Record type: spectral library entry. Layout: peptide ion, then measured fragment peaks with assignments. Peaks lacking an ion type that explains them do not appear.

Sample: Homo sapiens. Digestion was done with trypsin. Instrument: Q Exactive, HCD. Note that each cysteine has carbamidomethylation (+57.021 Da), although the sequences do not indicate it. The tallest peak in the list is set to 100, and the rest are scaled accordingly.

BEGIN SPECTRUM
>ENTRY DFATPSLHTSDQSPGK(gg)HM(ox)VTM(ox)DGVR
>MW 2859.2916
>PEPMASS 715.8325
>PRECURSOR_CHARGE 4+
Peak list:
110.0720:9.4 <H immonium>
120.0814:15.1 <F immonium>
145.0974:3.0 <internal AT-CO>
173.0928:6.1 <internal AT>
175.1194:5.9 <y1>
185.0924:3.5 <internal PS>
235.1082:100.0 <a2>
251.1504:2.6 <internal LH>
263.1030:43.6 <b2>
331.2092:17.5 <y3>
334.1404:11.8 <b3>
435.1889:4.2 <b4>
435.2376:3.9 <internal PSLH>
507.2477:2.2 <y9-CH4SO++>
539.2469:3.8 <y9++>
694.3193:2.5 <y6>
705.3550:7.4 <y12-CH4SO++>
737.3524:10.1 <y12++>
780.8668:2.2 <y13++>
793.3879:2.5 <y7>
809.3815:9.3 <y21+++>
836.3900:2.2 <y14-NH3++>
866.7402:3.6 <y23+++>
876.4249:2.7 <y8-CH4SO>
964.4471:3.3 <y17-CH4SO++>
964.9522:4.7 <y17-CH4SO++ isotope>
996.4504:3.7 <y17++>
1013.4827:2.6 <y9-CH4SO>
1077.4857:2.3 <y9>
END SPECTRUM
Chance of being right: 0.99

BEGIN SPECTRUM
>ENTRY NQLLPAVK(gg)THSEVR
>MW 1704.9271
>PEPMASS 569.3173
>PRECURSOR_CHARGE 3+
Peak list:
101.0718:6.4 <Q immonium>
102.0558:12.0 <E immonium>
110.0720:19.8 <H immonium>
141.1027:23.3 <internal PA-CO>
143.1184:15.6 <internal AV-CO>
169.0975:32.8 <internal PA>
171.1131:7.2 <internal AV>
175.1194:22.0 <y1>
201.1238:29.1 <internal EV-CO>
226.0827:27.2 <b2-NH3>
229.1187:15.6 <internal EV>
242.1503:6.5 <internal QL>
243.1093:69.3 <b2>
268.1656:11.1 <internal PAV>
274.1879:22.4 <y2>
339.1665:11.0 <b3-NH3>
356.1938:42.9 <b3>
485.7600:10.8 <y7++>
490.2631:10.8 <y4>
510.3053:6.2 <internal PAVK(gg)>
535.2927:16.7 <y8++>
610.3334:8.2 <y10-H2O++>
619.3380:100.0 <y10++>
627.3228:13.7 <y5>
675.8799:10.7 <y11++>
728.3699:24.3 <y6>
970.5093:15.2 <y7>
1069.5784:7.6 <y8>
END SPECTRUM
Chance of being right: 0.99

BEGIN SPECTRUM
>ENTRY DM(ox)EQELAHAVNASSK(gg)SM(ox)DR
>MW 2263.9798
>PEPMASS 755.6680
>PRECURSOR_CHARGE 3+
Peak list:
102.0556:14.6 <E immonium>
110.0719:67.0 <H immonium>
175.1196:61.6 <y1>
199.0716:69.0 <b2-CH4SO>
263.0701:100.0 <b2>
322.1872:15.6 <internal LAH>
328.1146:29.3 <b3-CH4SO>
392.1124:41.9 <b3>
460.2156:23.9 <y4-CH4SO>
470.7128:19.4 <y7++>
476.6968:13.5 <b8-H2O++>
485.7025:14.6 <b8++>
524.2127:41.7 <y4>
649.2176:17.5 <b5>
702.3544:13.5 <y5-CH4SO>
708.3290:18.1 <y12-NH3++>
716.8331:37.5 <y12++>
752.3541:21.1 <y13++>
766.3534:13.5 <y5>
789.3879:14.0 <y6-CH4SO>
853.3844:35.7 <y6>
876.4173:16.6 <y7-CH4SO>
928.9384:15.9 <y16-NH3++>
940.4194:41.7 <y7>
969.9686:20.9 <y17-CH4SO++>
1001.9637:20.7 <y17++>
1002.4700:33.1 <y17++ isotope>
1061.5011:21.5 <y9-CH4SO>
1125.4922:41.9 <y9>
1224.5597:15.0 <y10>
1295.6045:22.5 <y11>
END SPECTRUM
Chance of being right: 0.99

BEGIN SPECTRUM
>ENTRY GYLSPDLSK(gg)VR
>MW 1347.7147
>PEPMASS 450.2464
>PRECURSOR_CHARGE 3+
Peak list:
136.0762:73.7 <Y immonium>
157.0978:8.0 <internal SP-CO>
167.0820:2.4 <internal SP-H2O>
173.1289:13.8 <internal LS-CO>
175.1193:17.2 <y1>
185.0925:13.7 <internal SP>
193.0976:100.0 <a2>
201.1239:12.6 <internal LS>
213.0874:31.9 <internal PD>
221.0925:19.8 <b2>
274.1879:11.1 <y2>
282.1089:3.1 <internal SPD-H2O>
300.1195:15.4 <internal SPD>
302.1823:2.2 <y4++>
326.1718:4.4 <internal PDL>
334.1766:3.6 <b3>
413.2040:2.6 <internal LSPD>
421.2083:2.0 <b4>
455.7603:7.1 <y7-H2O++>
464.7655:47.6 <y7++>
508.2784:4.8 <y8++>
516.3261:11.9 <y3>
603.3591:36.0 <y4>
716.4438:24.2 <y5>
831.4709:24.2 <y6>
928.5226:8.9 <y7>
1015.5519:2.0 <y8>
END SPECTRUM
Chance of being right: 0.99

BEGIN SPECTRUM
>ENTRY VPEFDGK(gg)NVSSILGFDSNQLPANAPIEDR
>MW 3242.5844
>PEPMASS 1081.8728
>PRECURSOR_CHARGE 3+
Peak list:
101.0717:2.3 <Q immonium>
120.0814:8.0 <F immonium>
141.1027:3.7 <internal PA-CO>
169.0975:4.5 <internal PA>
169.1340:4.2 <a2>
175.1194:16.2 <y1>
186.1242:2.2 <internal NV-CO>
197.1289:5.7 <b2>
199.1083:2.4 <internal PE-CO>
201.1236:2.1 <internal SI>
202.0826:1.9 <internal SN>
203.0665:2.0 <internal DS>
214.1189:2.4 <internal NV>
227.1030:6.9 <internal PE>
243.1093:4.7 <internal NQ>
263.1028:1.8 <internal FD>
270.1451:3.2 <internal SSI-H2O>
283.1406:7.4 <internal PAN>
288.1559:2.6 <internal SSI>
290.1465:13.1 <y2>
320.1249:3.1 <internal FDG>
326.1699:4.2 <b3>
330.1413:3.6 <internal SNQ>
354.1781:6.3 <internal PANA>
374.1721:3.4 <internal PEF>
419.1892:6.3 <y3>
433.2088:3.8 <internal LGFD>
445.1685:3.5 <internal DSNQ>
489.1996:6.0 <internal PEFD>
491.7529:10.2 <y9++>
548.2961:2.3 <y10++>
588.2689:6.4 <b5>
612.2999:1.9 <y5-NH3>
629.3277:38.4 <y5>
700.3643:13.2 <y6>
788.3547:2.0 <internal PEFDGK(gg)>
797.3862:1.7 <y7-NH3>
814.4084:8.7 <y7>
885.4469:5.1 <y8>
887.4279:3.1 <b7>
965.4746:4.5 <y9-NH3>
982.4988:100.0 <y9>
1001.4706:4.4 <b8>
1095.5836:10.9 <y10>
1100.5392:4.6 <b9>
1187.5713:1.9 <b10>
1223.6475:2.0 <y11>
1387.6920:2.5 <b12>
1424.7152:1.9 <y13>
1500.7728:2.3 <b13>
END SPECTRUM
Chance of being right: 0.99